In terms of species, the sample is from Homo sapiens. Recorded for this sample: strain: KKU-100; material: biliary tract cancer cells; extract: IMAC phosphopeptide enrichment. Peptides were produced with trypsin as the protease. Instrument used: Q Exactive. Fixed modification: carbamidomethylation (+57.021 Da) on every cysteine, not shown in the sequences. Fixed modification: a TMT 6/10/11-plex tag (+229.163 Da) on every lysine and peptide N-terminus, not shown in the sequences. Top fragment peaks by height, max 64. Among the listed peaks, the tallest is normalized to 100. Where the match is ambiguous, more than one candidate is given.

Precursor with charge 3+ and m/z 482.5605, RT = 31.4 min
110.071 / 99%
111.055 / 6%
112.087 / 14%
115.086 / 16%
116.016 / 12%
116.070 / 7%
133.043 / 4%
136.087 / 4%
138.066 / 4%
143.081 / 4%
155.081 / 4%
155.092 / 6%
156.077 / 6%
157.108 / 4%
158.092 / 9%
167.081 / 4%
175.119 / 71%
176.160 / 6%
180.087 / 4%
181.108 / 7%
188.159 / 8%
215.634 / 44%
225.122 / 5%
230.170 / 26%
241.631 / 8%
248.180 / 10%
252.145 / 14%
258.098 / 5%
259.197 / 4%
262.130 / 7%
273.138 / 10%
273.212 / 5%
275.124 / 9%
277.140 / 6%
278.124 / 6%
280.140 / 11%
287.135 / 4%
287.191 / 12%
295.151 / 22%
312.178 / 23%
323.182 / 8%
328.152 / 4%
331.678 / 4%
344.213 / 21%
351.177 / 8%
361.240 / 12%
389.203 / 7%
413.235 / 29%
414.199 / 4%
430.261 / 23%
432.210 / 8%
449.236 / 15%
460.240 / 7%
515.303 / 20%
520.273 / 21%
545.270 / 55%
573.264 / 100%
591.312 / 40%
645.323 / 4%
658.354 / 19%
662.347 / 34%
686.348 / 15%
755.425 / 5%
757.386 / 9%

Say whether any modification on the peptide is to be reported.
Yes. The peptide carries the following: phosphorylation on S3.

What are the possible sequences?
GGS[Phospho]CLAAAHHR
Estimated probability: 99%
Alternative assignments: nothing close

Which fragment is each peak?
mz,ion
175.119,y1
312.178,y2
449.236,y3
225.122,y3(2+)
520.273,y4
591.312,y5
662.347,y6
331.678,y6(2+)
287.191,b1
344.213,b2
157.108,y1-18
158.092,y1-17
295.151,y2-17
432.210,y3-17
645.323,y6-17
413.235,b3-98
573.264,b4-98
686.348,b5-98
757.386,b6-98
259.197,a1
115.086,internal AA-28
143.081,internal AA
275.124,internal HH
280.140,internal AAH
351.177,internal AAAH
110.071,imm. H
112.087,imm. R-17
133.043,imm. C(cam)
230.170,intact tag